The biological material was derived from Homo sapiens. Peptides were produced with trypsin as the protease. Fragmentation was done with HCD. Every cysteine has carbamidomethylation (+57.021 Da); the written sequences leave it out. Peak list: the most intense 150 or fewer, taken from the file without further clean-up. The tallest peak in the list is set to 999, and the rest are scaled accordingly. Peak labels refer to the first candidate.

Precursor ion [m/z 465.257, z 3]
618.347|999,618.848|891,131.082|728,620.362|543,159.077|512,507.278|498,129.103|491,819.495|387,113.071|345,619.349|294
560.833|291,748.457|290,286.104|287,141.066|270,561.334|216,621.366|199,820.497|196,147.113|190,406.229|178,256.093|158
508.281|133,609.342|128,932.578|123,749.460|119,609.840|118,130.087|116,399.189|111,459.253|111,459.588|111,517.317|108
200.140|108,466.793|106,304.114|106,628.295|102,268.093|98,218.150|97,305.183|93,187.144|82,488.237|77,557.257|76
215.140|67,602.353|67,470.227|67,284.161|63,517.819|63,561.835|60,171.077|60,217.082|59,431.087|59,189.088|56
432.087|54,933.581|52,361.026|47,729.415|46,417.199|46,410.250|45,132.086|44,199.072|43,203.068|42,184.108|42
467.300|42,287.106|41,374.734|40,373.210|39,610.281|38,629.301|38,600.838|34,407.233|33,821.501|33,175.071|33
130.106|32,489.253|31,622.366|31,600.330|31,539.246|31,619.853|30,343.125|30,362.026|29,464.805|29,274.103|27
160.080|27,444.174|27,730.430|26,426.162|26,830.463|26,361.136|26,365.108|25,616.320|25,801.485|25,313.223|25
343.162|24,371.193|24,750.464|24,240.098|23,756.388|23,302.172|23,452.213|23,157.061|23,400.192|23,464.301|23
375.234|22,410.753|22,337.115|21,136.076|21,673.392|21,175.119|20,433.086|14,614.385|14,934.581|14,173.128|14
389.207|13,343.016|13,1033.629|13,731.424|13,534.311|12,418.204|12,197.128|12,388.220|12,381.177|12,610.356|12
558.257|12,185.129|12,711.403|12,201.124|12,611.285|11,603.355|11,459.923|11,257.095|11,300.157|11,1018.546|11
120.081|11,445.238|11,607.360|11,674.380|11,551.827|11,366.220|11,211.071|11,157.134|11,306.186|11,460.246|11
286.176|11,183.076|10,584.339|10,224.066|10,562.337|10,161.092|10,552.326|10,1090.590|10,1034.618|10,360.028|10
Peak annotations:
mz,ion
147.113,y1
218.150,y2
305.183,y3
406.229,y4
507.278,y5
620.362,y6
748.457,y7
374.734,y7 2+
819.495,y8
410.250,y8 2+
932.578,y9
1033.629,y10
517.317,y10 2+
560.833,y11 2+
618.347,y12 2+
159.077,b2
274.103,b3
361.136,b4
129.103,y1-H2O
130.087,y1-NH3
200.140,y2-H2O
201.124,y2-NH3
388.220,y4-H2O
389.207,y4-NH3
602.353,y6-H2O
302.172,y6-NH3 2+
731.424,y7-NH3
366.220,y7-NH3 2+
801.485,y8-H2O
551.827,y11-H2O 2+
609.342,y12-H2O 2+
141.066,b2-H2O
256.093,b3-H2O
343.125,b4-H2O
444.174,b5-H2O
557.257,b6-H2O
628.295,b7-H2O
756.388,b8-H2O
131.082,a2
459.253,precursor-H2O 3+
157.134,int LA-CO
161.092,int ST-CO
171.077,int ST-H2O
175.071,int N[Deamidated]S-CO
185.129,int LA
187.144,int TL-CO
189.088,int ST
197.128,int TL-H2O
199.072,int TN[Deamidated]-H2O
203.068,int N[Deamidated]S
215.140,int TL
217.082,int TN[Deamidated]
286.104,int TN[Deamidated]S-H2O
286.176,int TLA
304.114,int TN[Deamidated]S
313.223,int LAK
373.210,int STLA
417.199,int N[Deamidated]STL
130.106,y1-H2O iso1
132.086,a2 iso1
160.080,b2 iso1
257.095,b3-H2O iso1
287.106,int TN[Deamidated]S-H2O iso1
306.186,y3 iso1
375.234,y7 2+ iso1
407.233,y4 iso1
410.753,y8 2+ iso1
418.204,int N[Deamidated]STL iso1
459.588,precursor-H2O 3+ iso1
459.923,precursor-H2O 3+ iso2
508.281,y5 iso1
517.819,y10 2+ iso1
552.326,y11-H2O 2+ iso1
558.257,b6-H2O iso1
561.334,y11 2+ iso1
561.835,y11 2+ iso2
562.337,y11 2+ iso3
603.355,y6-H2O iso1
609.840,y12-H2O 2+ iso1
618.848,y12 2+ iso1
619.349,y12 2+ iso2
619.853,y12 2+ iso3
621.366,y6 iso1
622.366,y6 iso2
629.301,b7-H2O iso1
749.460,y7 iso1
750.464,y7 iso2
820.497,y8 iso1
821.501,y8 iso2
933.581,y9 iso1
934.581,y9 iso2
Leading candidate: GTN[Deamidated]STLAKITTSAK - 99%
Modifications: deamidation on N3 | Chemical formula: C58H104N16O23 | Taxon: Homo sapiens | Neutral mass: 1392.749 Da | Stretches of unproven order: G1-T2